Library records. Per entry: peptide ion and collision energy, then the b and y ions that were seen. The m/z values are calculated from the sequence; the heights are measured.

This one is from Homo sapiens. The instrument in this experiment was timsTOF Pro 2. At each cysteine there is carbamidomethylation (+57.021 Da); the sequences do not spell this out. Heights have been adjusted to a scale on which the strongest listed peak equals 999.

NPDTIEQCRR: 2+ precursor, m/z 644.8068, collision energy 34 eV
331.220	539	y2
428.178	97	b4
541.262	292	b5
619.309	999	y4
670.304	88	b6
861.436	451	y6
962.484	177	y7
1114.495	88	b9

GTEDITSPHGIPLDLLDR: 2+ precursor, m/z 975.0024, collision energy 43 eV
403.146	383	b4
403.230	101	y3
516.230	101	b5
516.314	777	y4
617.278	131	b6
631.341	252	y5
704.310	404	b7
841.478	596	y7
954.562	343	y8
995.443	111	b10
1011.583	999	y9
1108.527	565	b11
1148.642	101	y10
1245.695	282	y11
1332.727	222	y12
1433.691	313	b14
1433.775	111	y13

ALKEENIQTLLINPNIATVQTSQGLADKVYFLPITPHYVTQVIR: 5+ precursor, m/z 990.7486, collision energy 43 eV
556.814	342	y9^2+
570.817	999	b10^2+
607.338	342	y10^2+
616.378	162	y5
683.901	552	b12^2+
685.352	352	b6
712.406	342	y12^2+
798.436	419	b7
1015.568	552	y8
1027.542	409	b9
1112.621	361	y9
1140.626	438	b10
1196.658	485	b22^2+
1323.226	314	y23^2+
1573.356	95	y28^2+

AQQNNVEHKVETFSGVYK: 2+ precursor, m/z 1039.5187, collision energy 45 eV
310.176	186	y2
442.204	999	b4
466.266	186	y4
553.298	626	y5
556.247	339	b5
655.316	169	b6
700.366	779	y6
784.358	169	b7
801.414	203	y7
921.417	491	b8
930.457	169	y8
1029.525	677	y9
1049.512	491	b9
1148.581	660	b10
1277.623	610	b11
1294.679	406	y11
1378.671	203	b12
1423.722	186	y12
1522.790	406	y13
1525.739	372	b13

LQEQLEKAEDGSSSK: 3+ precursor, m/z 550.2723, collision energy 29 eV
242.150	358	b2
355.154	215	y7^2+
371.193	101	b3
454.720	568	y9^2+
465.230	353	y5
499.251	115	b4
519.241	133	y10^2+
575.783	202	y11^2+
580.257	105	y6
639.812	225	y12^2+
704.334	999	y13^2+
709.300	179	y7
768.363	623	y14^2+
780.337	358	y8
908.432	225	y9
1037.475	128	y10
1150.559	147	y11

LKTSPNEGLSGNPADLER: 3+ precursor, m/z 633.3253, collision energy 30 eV
417.246	319	y3
532.273	999	y4
536.275	624	y10^2+
603.310	763	y5
700.362	930	y6
827.426	375	b8
871.427	416	y8

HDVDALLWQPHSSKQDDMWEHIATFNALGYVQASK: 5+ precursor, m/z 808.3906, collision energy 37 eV
468.761	121	y9^2+
532.309	205	y5
538.226	345	b5
656.825	458	b11^2+
752.394	999	y7
865.478	224	y8
936.515	504	y9
1078.532	121	b9

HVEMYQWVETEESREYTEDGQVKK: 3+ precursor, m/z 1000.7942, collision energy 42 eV
497.218	901	b4
559.356	393	y5
660.281	704	b5
784.881	704	y13^2+
902.902	982	b14^2+
974.419	246	b7
1171.051	999	y19^2+
1202.530	197	b9
1252.582	491	y20^2+
1363.587	164	b22^2+
1382.624	934	y22^2+
1427.635	753	b23^2+
1432.158	180	y23^2+

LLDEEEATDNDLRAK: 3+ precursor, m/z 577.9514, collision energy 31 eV
342.202	330	b3
358.706	383	y6^2+
374.251	330	y3
466.743	999	y8^2+
487.335	466	y4
502.262	691	y9^2+
566.783	428	y10^2+
602.362	300	y5
631.305	443	y11^2+
695.826	421	y12^2+
716.405	315	y6
753.339	360	y13^2+
793.371	496	b14^2+
809.881	173	y14^2+
831.432	285	y7
932.480	203	y8
1003.517	436	y9
1132.559	128	y10
1261.602	90	y11